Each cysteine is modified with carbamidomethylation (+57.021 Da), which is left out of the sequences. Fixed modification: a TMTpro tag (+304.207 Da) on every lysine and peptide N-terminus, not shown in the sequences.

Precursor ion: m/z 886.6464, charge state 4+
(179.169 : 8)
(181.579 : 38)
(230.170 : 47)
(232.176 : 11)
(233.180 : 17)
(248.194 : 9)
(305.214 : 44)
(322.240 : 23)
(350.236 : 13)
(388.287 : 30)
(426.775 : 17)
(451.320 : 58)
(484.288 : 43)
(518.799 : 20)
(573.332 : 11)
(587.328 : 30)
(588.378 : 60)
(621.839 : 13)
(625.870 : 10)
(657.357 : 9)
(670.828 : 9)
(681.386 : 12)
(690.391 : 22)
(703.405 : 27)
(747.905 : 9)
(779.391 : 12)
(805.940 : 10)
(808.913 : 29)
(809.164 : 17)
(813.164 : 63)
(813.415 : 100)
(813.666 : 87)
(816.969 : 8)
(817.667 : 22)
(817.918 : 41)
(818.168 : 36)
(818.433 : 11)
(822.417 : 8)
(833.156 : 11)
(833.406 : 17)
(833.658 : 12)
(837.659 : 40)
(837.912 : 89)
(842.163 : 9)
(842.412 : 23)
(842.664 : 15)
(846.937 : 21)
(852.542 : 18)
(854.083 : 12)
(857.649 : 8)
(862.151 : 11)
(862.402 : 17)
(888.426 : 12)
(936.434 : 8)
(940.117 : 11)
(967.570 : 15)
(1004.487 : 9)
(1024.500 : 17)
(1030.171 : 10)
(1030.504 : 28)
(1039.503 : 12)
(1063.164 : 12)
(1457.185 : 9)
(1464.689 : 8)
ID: KDDS[+79.9663]HS[+79.9663]AEDS[+79.9663]EDEKDDHK (confidence 0.95)
Modified residues: phosphorylation on S4, phosphorylation on S6 and phosphorylation on S10
Cleavages seen: 9 of 17
From protein: Nuclear ubiquitous casein and cyclin-dependent kinase substrate 1 (Nucks1, Q80XU3)
Location: 70-87
Taxon: Mus musculus
Observed mass: 3542.556 Da
Annotated peaks:
451.320 y1
588.378 y2
703.405 y3
818.433 y4
625.870 y5(2+)
690.391 y6(2+)
747.905 y7(2+)
852.542 b2
426.775 b2(2+)
967.570 b3
484.288 b3(2+)
681.386 y6-H2O(2+)
846.937 y9-H3PO4(2+)
1004.487 y12-H3PO4(2+)
518.799 b4-H3PO4(2+)
587.328 b5-H3PO4(2+)
670.828 b6-H3PO4(2+)
862.151 parent-H3PO4(4+)
305.214 cleaved tag
862.402 parent-H3PO4(4+) iso1

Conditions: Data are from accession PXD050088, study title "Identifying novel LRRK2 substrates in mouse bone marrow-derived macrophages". This one is from Mus musculus. Digestion enzyme: trypsin. The instrument in this experiment was Orbitrap Eclipse; ions were fragmented by HCD.